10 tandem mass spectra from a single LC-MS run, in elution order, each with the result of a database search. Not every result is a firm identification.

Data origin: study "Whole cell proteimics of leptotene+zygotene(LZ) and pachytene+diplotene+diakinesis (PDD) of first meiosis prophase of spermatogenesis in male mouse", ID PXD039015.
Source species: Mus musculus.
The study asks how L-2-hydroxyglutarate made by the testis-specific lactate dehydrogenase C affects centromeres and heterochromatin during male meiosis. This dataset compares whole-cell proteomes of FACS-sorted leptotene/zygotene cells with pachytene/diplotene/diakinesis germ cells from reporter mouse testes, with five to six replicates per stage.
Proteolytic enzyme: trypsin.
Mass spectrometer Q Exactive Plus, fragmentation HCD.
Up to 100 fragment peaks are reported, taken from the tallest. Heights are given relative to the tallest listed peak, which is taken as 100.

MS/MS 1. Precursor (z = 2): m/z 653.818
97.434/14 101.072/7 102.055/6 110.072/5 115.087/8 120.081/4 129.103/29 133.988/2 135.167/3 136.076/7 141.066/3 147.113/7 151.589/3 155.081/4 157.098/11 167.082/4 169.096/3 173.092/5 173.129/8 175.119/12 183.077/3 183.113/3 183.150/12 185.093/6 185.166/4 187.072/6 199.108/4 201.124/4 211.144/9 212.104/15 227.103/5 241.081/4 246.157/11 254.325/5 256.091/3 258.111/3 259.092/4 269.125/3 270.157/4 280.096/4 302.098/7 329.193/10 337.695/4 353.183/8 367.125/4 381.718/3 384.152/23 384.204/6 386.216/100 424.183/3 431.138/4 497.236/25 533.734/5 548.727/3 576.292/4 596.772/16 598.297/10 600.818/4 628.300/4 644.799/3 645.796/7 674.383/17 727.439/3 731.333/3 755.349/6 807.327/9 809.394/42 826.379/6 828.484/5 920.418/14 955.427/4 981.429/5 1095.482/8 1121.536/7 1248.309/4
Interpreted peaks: {"y1": 175.119, "y4": 386.216, "y6": 598.297, "y8": 809.394, "y11": 1095.482, "y12^2": 596.772, "b2": 211.144, "b5": 497.236, "b9": 920.418, "a2": 183.150, "parent-NH3^2": 644.799, "PGG internal": 212.104, "PNG internal": 269.125, "PNGD internal": 384.152, "DPNP internal": 424.183}
Sequences that fit:
  LPNGDPNPDPGGR isolated at M+1, 0.99
Modified residues: none
Explained intensity: 46%

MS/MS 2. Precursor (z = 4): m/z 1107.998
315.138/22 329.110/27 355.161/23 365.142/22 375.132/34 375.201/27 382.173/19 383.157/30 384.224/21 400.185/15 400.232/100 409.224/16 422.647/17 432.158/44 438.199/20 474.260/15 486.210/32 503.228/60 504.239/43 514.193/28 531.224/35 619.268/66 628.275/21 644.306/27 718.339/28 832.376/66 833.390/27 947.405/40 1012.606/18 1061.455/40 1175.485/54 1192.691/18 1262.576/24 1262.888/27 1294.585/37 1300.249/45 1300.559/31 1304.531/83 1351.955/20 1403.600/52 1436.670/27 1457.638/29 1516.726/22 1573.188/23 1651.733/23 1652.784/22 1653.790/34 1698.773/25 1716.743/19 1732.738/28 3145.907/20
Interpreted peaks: {"y3": 375.201, "y4": 504.239, "y5": 619.268, "y6": 718.339, "y7": 832.376, "y8": 947.405, "y9": 1061.455, "y10": 1175.485, "y11": 1304.531, "y12": 1403.600, "y15": 1732.738, "y37^3": 1351.955, "b3": 375.132, "b4": 432.158, "b5": 531.224, "b6": 644.306, "b5-NH3": 514.193, "a5": 503.228, "NGVL internal": 384.224, "ENGV internal": 400.185}
Sequences that fit:
  MENGVLGNALEGVHVEEEEGEKTEDESLVENNDNVDEEAR isolated at M+1, 0.80
  MENGVLGN[Deamidated]ALEGVHVEEEEGEKTEDESLVENNDNVDEEAR, 0.10
The 1 Da shift has two readings: isotope or deamidation.

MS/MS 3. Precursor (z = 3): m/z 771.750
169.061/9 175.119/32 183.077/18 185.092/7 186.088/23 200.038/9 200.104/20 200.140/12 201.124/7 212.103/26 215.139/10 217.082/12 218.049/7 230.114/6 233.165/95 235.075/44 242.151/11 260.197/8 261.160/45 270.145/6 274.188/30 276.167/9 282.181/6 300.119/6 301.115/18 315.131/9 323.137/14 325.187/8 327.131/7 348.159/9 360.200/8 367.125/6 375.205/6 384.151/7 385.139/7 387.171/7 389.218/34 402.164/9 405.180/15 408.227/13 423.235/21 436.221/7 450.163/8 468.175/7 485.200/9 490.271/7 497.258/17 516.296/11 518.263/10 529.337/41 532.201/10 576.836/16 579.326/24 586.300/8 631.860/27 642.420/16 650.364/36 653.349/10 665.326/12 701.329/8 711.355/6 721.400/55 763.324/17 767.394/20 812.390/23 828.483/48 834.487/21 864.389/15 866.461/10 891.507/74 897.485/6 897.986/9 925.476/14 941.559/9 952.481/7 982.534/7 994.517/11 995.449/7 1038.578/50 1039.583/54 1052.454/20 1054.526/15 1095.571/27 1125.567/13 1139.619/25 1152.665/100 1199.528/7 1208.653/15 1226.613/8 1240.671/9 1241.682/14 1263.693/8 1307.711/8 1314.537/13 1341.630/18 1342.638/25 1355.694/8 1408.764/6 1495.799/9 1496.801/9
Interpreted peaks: {"y1": 175.119, "y3": 360.200, "y4": 497.258, "y6": 653.349, "y7": 767.394, "y8": 866.461, "y9": 994.517, "y10": 1095.571, "y11": 1208.653, "y12": 1307.711, "y13": 1408.764, "y14": 1495.799, "y17^2": 897.485, "y19^2": 982.534, "b2": 235.075, "b3": 348.159, "b4": 405.180, "b5": 518.263, "b4-H2O": 387.171, "b11-CH4SO": 1039.583, "b12-CH4SO": 1152.665, "a5": 490.271, "y17^2+i": 897.986, "y14+i": 1496.801}
Sequences that fit:
  SM[Oxidation]LGLGQLSTVITQVNGVHANR isolated at M+2, 0.99
Modified residues: oxidation on M2
Explained intensity: 26%

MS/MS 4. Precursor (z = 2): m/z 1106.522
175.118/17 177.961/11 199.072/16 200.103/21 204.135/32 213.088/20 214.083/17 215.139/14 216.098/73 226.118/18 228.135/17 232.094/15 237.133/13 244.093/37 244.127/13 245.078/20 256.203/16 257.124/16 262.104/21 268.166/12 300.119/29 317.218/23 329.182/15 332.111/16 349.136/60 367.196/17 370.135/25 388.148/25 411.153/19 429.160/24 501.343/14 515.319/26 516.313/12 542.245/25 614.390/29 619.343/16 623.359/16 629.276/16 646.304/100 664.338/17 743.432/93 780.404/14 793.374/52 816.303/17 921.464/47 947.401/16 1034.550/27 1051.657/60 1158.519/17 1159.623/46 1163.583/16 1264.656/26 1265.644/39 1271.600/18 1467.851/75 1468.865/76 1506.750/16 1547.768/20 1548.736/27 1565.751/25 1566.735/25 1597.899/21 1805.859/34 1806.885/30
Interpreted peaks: {"y2": 262.104, "y3": 349.136, "y6": 646.304, "y7": 793.374, "y8": 921.464, "y9": 1034.550, "y10": 1163.583, "y11": 1264.656, "y13": 1506.750, "y16": 1805.859, "b3": 232.094, "b10": 947.401, "b15": 1565.751, "y2-H2O": 244.093, "y2-NH3": 245.078, "y3-NH3": 332.111, "y6-NH3": 629.276, "b3-H2O": 214.083, "b5-H2O": 388.148, "b9-H2O": 816.303, "b15-NH3": 1548.736, "SPD internal": 300.119, "ISQ internal": 329.182, "PDSE internal": 429.160, "PDSEI internal": 542.245}
Sequences that fit:
  SGSSSPDSEITELKFPSISQD isolated at M+1, 0.99
Modified residues: none
Explained intensity: 41%

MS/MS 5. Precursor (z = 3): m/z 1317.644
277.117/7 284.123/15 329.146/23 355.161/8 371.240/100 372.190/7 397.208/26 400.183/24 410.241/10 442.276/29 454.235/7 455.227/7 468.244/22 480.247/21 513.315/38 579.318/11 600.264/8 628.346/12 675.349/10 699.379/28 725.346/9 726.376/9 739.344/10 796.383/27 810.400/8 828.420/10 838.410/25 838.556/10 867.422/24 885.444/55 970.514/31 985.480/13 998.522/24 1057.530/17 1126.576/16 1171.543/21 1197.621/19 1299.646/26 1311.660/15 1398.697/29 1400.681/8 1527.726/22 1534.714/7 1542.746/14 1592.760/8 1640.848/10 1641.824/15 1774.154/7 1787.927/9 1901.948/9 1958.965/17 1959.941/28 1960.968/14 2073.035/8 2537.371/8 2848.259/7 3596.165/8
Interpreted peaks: {"y3": 371.240, "y4": 442.276, "y5": 513.315, "y6": 628.346, "y7": 699.379, "y8": 828.420, "y9": 885.444, "y10": 998.522, "y11": 1126.576, "y12": 1197.621, "y13": 1311.660, "y14": 1398.697, "y15": 1527.726, "y19": 1901.948, "y20": 1958.965, "b4": 329.146, "b5": 400.183, "b9": 796.383, "b10": 867.422, "a5": 372.190, "DAAP internal": 355.161, "PVAE internal": 397.208, "PVAEA internal": 468.244}
Sequences that fit:
  GEAAAPVAEAPQAWNGNENLGGGFLESNAQLGEADAAPVR isolated at M+2, 0.65
  GEAAAPVAEAPQAWN[Deamidated]GNENLGGGFLESNAQLGEADAAPVR isolated at M+1, 0.20
The 1 Da shift has two readings: isotope or deamidation.

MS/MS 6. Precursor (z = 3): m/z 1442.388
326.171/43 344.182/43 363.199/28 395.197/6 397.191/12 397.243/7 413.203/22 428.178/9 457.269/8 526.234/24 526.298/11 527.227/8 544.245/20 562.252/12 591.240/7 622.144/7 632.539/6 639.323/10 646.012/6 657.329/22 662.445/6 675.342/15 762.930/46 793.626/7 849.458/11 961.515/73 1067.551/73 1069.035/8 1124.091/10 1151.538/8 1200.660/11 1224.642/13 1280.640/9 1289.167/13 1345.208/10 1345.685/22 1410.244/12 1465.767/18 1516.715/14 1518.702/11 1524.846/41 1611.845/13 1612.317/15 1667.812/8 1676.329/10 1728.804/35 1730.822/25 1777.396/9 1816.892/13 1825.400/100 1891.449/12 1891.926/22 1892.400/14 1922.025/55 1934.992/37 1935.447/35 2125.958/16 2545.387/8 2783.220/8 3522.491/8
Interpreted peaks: {"y3": 363.199, "y11": 1200.660, "y14": 1524.846, "y14^2": 762.930, "y18": 1922.025, "y18^2": 961.515, "y20^2": 1067.551, "y21^2": 1124.091, "y23^2": 1224.642, "y25^2": 1345.208, "y27^2": 1465.767, "y29^2": 1611.845, "y33^2": 1825.400, "b3": 344.182, "b4": 457.269, "b6": 675.342, "y33-NH3^2": 1816.892, "b3-H2O": 326.171, "b6-H2O": 657.329, "b15-H2O": 1730.822, "b25-NH3": 2783.220, "SIPD internal": 413.203, "PSDQ internal": 428.178, "PSDQY internal": 591.240}
Sequences that fit:
  ITELSMPSDQYELQLQNSIPDPQGDPARPVAILTQDTSR isolated at M+1, 0.80
  ITELSMPSDQYELQLQ[Deamidated]NSIPDPQGDPARPVAILTQDTSR, 0.05
  none of these, 0.15
The 1 Da shift has two readings: isotope or deamidation.

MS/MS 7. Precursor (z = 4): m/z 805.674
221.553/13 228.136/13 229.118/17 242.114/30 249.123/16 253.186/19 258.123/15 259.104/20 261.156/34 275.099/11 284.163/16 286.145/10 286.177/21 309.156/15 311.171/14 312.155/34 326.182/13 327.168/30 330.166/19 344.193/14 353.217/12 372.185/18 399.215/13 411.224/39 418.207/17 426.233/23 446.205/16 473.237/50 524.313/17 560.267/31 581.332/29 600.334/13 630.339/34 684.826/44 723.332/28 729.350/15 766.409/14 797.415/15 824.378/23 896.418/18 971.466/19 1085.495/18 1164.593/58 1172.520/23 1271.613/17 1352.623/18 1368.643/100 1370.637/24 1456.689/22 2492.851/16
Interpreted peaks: {"y2": 261.156, "y4": 473.237, "y5": 560.267, "y6": 723.332, "y7": 824.378, "y9": 1085.495, "y10": 1172.520, "y12": 1368.643, "y12^2": 684.826, "b2": 229.118, "b3": 330.166, "b3-H2O": 312.155, "b4-H2O": 411.224, "b5-H2O": 524.313, "b6-H2O": 581.332, "QV internal": 228.136, "FT internal": 249.123, "SNG internal": 259.104, "PTQ-H2O internal": 309.156, "PTQ internal": 327.168, "LSNG internal": 372.185, "PTQV internal": 426.233}
Sequences that fit:
  EVTVLGVATAPTQVLSNGIPVSNFTYSPDNK isolated at M+1, 0.75
  EVTVLGVATAPTQVLSN[Deamidated]GIPVSNFTYSPDNK, 0.10
The 1 Da shift has two readings: isotope or deamidation.

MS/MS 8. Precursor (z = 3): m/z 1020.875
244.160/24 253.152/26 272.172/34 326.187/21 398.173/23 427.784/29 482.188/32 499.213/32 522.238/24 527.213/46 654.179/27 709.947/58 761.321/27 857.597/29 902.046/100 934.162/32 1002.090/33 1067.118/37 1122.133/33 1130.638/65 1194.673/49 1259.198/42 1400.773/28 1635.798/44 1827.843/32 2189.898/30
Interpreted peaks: {"y2": 272.172, "y7^2": 427.784, "y13^2": 709.947, "y17^2": 902.046, "y19^2": 1002.090, "y21^2": 1130.638, "y22^2": 1194.673, "y23^2": 1259.198, "y21-NH3^2": 1122.133, "b5-NH3": 527.213}
Sequences that fit:
  QSDNVEQQEAEPSSLPSPLGLLSLLRPR, 0.90
Modified residues: none
Explained intensity: 51%

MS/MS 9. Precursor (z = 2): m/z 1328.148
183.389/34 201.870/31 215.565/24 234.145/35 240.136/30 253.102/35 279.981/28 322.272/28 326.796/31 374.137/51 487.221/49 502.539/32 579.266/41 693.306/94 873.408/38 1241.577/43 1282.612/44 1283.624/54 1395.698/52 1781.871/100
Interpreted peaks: {"y2": 234.145, "y5": 579.266, "y6": 693.306, "y11": 1282.612, "y12": 1395.698, "y16": 1781.871, "b8": 873.408, "b3-H2O": 240.136, "b12-H2O": 1241.577, "PEM[Oxidation] internal": 374.137, "PEM[Oxidation]I internal": 487.221, "y11+i": 1283.624}
Sequences that fit:
  VTGEPEM[Oxidation]IGTEVISEFLINSEESK isolated at M+1, 0.90
Modified residues: oxidation on M7
Explained intensity: 72%

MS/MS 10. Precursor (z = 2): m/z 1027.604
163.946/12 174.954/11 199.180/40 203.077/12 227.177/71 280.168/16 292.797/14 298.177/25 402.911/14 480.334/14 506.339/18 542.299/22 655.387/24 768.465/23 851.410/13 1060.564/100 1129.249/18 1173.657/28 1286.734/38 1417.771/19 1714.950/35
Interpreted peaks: {"y9": 1060.564, "y10": 1173.657, "y11": 1286.734, "y12": 1417.771, "y15": 1714.950, "b2": 227.177, "b7": 768.465, "b5-H2O": 506.339, "a2": 199.180, "LPS-H2O internal": 280.168, "LPS internal": 298.177, "PSLML internal": 542.299, "PSLMLL internal": 655.387}
Sequences that fit:
  IILPSLMLLPLTW[Dioxidation]LSSPK, 0.35
  none of these, 0.65